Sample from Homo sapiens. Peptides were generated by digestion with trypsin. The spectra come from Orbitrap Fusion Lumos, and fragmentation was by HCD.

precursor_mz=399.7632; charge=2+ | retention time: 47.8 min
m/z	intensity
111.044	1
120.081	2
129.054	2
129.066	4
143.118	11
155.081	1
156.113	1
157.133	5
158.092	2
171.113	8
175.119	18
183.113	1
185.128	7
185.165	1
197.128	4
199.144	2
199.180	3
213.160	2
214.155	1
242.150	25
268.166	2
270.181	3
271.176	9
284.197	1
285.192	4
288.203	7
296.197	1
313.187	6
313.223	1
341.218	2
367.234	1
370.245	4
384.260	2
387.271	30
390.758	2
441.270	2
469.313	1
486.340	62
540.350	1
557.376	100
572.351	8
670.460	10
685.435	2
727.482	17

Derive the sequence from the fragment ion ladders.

A precursor at m/z 399.7632 with charge 2+ means a neutral mass of 797.512 Da.

Here is the y series, read from the C-terminus and starting from water plus a proton (19.018):
y1 175.119: +156.101 = R
y2 288.203: +113.084 = L/I
y3 387.271: +99.068 = V
y4 486.340: +99.069 = V
y5 557.376: +71.036 = A
y6 670.460: +113.084 = L/I
y7 727.482: +57.022 = G
MH+ minus the last y ion: 71.04 = A

b-ion ladder, read starting at the N-terminus, from a single proton (1.007):
b? 129.066: +128.059 = a mass that would fit Q, or A + G
b? 242.150: +113.084 = L/I
b? 313.187: +71.037 = A

Match: AGLAVVLR, calculated mass 797.512 Da. Note that the steps do not separate L from I.

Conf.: 99%
Annotated peaks: {"b2": 129.066, "internal GL-CO": 143.118, "internal LA-CO": 157.133, "y1-NH3": 158.092, "internal GL": 171.113, "y1": 175.119, "internal LA": 185.128, "internal VL-CO": 185.165, "internal VV": 199.144, "internal VL": 213.160, "a3": 214.155, "b3": 242.150, "internal AVV": 270.181, "y2-NH3": 271.176, "internal LAV": 284.197, "a4": 285.192, "y2": 288.203, "b4": 313.187, "internal GLAV": 341.218, "y3-NH3": 370.245, "y3": 387.271, "precursor-H2O(2+)": 390.758, "y4-NH3": 469.313, "y4": 486.340, "y5-NH3": 540.350, "y5": 557.376, "y6": 670.460, "y7": 727.482}